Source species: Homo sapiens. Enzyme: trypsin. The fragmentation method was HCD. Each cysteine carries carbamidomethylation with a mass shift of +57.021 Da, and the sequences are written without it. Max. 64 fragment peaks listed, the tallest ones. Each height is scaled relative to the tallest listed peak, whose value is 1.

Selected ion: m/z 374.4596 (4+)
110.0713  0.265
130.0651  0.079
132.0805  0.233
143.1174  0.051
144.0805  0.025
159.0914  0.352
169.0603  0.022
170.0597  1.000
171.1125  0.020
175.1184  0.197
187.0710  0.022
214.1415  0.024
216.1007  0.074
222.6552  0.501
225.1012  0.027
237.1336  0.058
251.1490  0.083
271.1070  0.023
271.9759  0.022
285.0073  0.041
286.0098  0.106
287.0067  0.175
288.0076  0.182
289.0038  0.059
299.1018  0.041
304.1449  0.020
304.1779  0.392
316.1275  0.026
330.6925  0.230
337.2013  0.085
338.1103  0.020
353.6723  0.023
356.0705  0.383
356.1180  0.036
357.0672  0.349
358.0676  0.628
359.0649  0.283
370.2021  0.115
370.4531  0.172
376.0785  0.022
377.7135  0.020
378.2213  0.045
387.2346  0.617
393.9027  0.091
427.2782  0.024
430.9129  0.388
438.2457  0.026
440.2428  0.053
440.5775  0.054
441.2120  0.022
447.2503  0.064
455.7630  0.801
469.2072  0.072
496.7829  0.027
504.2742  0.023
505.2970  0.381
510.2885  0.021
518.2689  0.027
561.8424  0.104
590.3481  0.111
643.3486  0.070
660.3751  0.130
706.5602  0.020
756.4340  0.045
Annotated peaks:
110.07 immonium H
143.12 int. GL-CO
159.09 immonium W
169.06 int. EG-H2O
171.11 int. GL
175.12 y1
187.07 int. EG
214.14 y3-NH3²⁺
222.66 y3²⁺
237.13 int. VH
251.15 int. HI
304.18 y7³⁺
316.13 b2
330.69 y5²⁺
337.20 y8³⁺
370.20 p-NH3⁴⁺
370.45 p-NH3⁴⁺ iso1
387.23 y6²⁺
393.90 y10³⁺
427.28 y3-NH3
447.25 y7-NH3²⁺
455.76 y7²⁺
496.78 y8-NH3²⁺
505.30 y8²⁺
561.84 y9²⁺
590.35 y10²⁺
643.35 y5-NH3
660.38 y5
756.43 y6-NH3
Sequences that fit:
1. WEGLVHISELRR (0.99)
Modified residues: none
Molecular formula: C67H107N21O18
Monoisotopic mass: 1493.8103 Da
Precursor mass error: -0.7 ppm
Intensity explained: 52%
Protein match: ATP-dependent RNA helicase DHX8 (DHX8, Q14562)
Protein positions: 291-302
Protein's organism: Homo sapiens
Precursor neutral mass: 1493.809 Da